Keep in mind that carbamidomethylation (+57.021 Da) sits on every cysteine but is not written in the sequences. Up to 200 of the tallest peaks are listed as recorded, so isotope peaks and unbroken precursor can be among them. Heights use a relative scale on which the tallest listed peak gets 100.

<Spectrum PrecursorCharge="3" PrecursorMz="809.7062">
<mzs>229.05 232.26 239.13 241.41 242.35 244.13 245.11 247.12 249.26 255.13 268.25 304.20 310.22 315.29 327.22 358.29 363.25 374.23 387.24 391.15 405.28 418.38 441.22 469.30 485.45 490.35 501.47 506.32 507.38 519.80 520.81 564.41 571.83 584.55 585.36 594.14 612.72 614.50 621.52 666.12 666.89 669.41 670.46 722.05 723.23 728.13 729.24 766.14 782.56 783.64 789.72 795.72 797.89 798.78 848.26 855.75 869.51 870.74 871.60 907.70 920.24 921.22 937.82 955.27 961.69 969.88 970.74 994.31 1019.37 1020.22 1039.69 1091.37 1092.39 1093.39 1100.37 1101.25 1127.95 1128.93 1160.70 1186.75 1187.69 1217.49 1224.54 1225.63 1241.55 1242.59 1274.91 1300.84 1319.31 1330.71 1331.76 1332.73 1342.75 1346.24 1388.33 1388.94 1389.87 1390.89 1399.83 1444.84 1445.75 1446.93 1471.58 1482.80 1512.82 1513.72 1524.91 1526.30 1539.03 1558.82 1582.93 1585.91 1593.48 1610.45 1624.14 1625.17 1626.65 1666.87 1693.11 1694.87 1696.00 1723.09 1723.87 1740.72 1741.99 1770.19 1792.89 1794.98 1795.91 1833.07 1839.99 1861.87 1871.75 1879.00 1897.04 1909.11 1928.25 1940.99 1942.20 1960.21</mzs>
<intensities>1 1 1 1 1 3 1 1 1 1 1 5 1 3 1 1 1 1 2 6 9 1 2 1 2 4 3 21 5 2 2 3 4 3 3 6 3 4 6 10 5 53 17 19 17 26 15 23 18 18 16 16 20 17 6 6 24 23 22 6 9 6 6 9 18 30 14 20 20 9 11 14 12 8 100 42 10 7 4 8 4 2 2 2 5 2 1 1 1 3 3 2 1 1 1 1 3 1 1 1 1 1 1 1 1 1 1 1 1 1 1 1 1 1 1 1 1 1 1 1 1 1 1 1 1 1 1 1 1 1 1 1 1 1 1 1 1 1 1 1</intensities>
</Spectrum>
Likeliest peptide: [+43.0058]-ANPDPNCCLGVFGLSLYTTER
Estimated probability: 85%
Other candidates: another sequence or form 15%
PTMs: carbamylation on the N-terminus; Chemical formula: C103H159N29O35S2; Monoisotopic mass: 2426.0995 Da; Intensity explained: 39%; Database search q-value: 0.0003; Taxon: Homo sapiens; Measured neutral mass: 2426.097 Da; Stretches of unproven order: A1-N2, P3-D4, P5-G10, G13-L14, E20-R21
Peak identities:
304.20: y2
387.24: y3-H2O
405.28: y3
506.32: y4
507.38: y4 13C
571.83: b10++
594.14: y10++
621.52: b11++
669.41: y5
670.46: y5 13C
782.56: y6
869.51: y7
955.27: b8-NH3
961.69: b17++
994.31: y17++
1039.69: y9
1100.37: y19++
1186.75: y10
1187.69: y10 13C
1224.54: b11-NH3
1225.63: b11-NH3 13C
1241.55: b11
1242.59: b11 13C

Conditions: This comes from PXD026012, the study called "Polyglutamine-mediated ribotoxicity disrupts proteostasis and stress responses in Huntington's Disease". The study covers Homo sapiens and Mus musculus. The sample: method: CID, ion trap MS/MS peak list (MaxQuant). For digestion, trypsin was used. Fragment tolerance: 0.5 m/z.